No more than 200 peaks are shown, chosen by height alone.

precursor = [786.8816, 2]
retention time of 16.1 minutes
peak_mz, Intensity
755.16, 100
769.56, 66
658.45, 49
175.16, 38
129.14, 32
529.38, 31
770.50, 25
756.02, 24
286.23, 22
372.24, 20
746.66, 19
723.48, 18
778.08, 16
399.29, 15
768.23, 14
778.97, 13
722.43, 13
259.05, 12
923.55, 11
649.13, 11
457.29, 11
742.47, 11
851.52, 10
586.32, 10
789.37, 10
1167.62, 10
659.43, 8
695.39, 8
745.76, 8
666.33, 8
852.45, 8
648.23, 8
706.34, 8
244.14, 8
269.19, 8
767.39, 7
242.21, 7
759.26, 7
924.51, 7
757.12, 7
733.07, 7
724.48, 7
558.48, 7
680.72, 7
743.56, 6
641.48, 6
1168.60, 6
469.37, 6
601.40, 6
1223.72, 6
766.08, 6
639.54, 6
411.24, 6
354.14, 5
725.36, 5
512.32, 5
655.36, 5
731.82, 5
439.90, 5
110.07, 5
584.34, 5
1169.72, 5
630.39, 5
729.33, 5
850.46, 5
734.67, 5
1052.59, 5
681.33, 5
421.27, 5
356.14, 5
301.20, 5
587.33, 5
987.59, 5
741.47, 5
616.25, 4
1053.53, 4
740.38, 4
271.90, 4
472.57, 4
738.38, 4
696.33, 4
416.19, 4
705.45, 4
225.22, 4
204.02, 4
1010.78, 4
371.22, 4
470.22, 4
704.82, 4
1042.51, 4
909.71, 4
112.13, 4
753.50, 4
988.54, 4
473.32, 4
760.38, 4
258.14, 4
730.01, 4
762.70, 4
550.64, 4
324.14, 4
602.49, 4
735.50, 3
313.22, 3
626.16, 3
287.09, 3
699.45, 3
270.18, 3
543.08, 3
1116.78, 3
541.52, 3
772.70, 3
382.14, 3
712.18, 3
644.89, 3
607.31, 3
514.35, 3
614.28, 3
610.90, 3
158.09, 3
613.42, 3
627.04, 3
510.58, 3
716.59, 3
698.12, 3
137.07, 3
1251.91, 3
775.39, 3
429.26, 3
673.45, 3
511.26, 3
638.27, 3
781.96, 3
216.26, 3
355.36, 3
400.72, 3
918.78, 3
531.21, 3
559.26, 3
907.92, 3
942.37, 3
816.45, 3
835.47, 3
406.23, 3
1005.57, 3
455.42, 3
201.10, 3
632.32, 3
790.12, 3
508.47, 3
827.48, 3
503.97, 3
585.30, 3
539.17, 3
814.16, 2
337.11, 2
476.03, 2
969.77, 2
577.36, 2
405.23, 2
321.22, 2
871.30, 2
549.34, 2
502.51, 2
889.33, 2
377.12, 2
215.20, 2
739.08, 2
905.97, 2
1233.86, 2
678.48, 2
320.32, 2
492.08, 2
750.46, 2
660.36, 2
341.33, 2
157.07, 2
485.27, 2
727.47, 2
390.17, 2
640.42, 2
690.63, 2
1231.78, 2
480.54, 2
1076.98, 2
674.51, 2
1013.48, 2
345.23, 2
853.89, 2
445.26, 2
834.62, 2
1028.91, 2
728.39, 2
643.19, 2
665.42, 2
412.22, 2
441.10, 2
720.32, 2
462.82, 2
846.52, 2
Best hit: GGVKDEHQGPVFM(ox)R - strong, 90%
Formula: C67H105N21O21S
Calculated monoisotopic mass: 1571.7515 Da
Precursor mass error: -1.8 ppm
Intensity explained: 13%
Precursor neutral mass: 1571.749 Da
Order taken from the database: G1-D5, F12-M13
Annotation:
175.16,y1 +R
469.37,y3 +FM(ox)
665.42,y5 +PV
722.43,y6 +G
850.46,y7 +Q
457.29,b5
586.32,b6 +E
723.48,b7 +H
851.52,b8 +Q
1005.57,b10 +GP
706.34,b7-17
429.26,a5
695.39,a7
778.08,precursor-18^2
110.07,imm H
587.33,b6 iso1
724.48,b7 iso1

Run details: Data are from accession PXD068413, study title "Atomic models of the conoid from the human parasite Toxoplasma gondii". The sample is from Toxoplasma gondii. Isolated conoid preparation run on 12% Bis-Tris SDS-PAGE, lanes cut into three sections and pooled, in-gel trypsin digestion; 2 h gradient on C18 CSH nanocolumn, Orbitrap Eclipse OT-IT-HCD. The digest was prepared with trypsin. The instrument was Orbitrap Eclipse. The fragment scans are low resolution (about ±0.5 m/z).